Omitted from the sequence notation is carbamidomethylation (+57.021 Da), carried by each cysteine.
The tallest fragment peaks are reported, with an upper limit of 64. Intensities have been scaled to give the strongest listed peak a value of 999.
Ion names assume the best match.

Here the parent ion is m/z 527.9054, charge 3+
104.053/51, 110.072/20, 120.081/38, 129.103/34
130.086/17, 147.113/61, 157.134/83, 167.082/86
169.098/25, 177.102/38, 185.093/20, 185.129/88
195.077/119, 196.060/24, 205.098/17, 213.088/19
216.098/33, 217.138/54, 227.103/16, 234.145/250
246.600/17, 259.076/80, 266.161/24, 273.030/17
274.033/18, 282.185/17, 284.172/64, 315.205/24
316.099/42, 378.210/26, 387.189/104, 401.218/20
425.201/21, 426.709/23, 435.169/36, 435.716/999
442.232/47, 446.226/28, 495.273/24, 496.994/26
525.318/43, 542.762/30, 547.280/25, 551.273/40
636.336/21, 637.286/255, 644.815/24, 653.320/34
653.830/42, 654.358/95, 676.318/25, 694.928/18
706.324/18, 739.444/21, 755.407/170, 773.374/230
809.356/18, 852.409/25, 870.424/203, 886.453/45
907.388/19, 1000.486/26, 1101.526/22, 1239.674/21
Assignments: 755.407 -> y6 | 654.358 -> y5 | 259.076 -> b2-H2O | 284.172 -> y2 | 147.113 -> y1 | 104.053 -> imm. M | 886.453 -> y7 | 525.318 -> y4 | 316.099 -> b3-H2O | 551.273 -> y9^2 | 120.081 -> imm. F | 653.320 -> y11^2 | 129.103 -> y1-H2O | 542.762 -> y9-NH3^2 | 1000.486 -> y8 | 378.210 -> y6^2 | 644.815 -> y11-NH3^2 | 266.161 -> y2-H2O | 1101.526 -> y9 | 110.072 -> imm. H | 213.088 -> b2-CH4SO | 130.086 -> y1-NH3
Proposed peptide: EM[Oxidation]GFTNMTEIQHK - 99%
Mods: oxidation on M2 | Molecular formula: C66H104N18O23S2 | Precursor mass error: -1.2 ppm | Cleavages seen: 9 of 12 | Source protein: ATP-dependent RNA helicase DDX18 (DDX18, Q9NVP1) | Location: 196-208 | Protein's organism: Homo sapiens | Precursor neutral mass: 1580.694 Da | Residues whose order the peaks leave open: E1-M2, G3-F4, I10-Q11
Another precursor seems to contribute: IAPPETPDSK [z=2] - 185.129 -> b2 | 234.145 -> y2 | 446.226 -> y4 | 676.318 -> y6 | 773.374 -> y7 | 870.424 -> y8

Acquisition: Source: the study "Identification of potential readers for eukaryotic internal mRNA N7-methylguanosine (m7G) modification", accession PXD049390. This one is from Homo sapiens. Experimental condition: strain: HepG2; material: cell lysate; extract: biotinylated RNA probe streptavidin pull-down; fraction: gel band 04. Digestion was done with trypsin. Run on Orbitrap Fusion Lumos.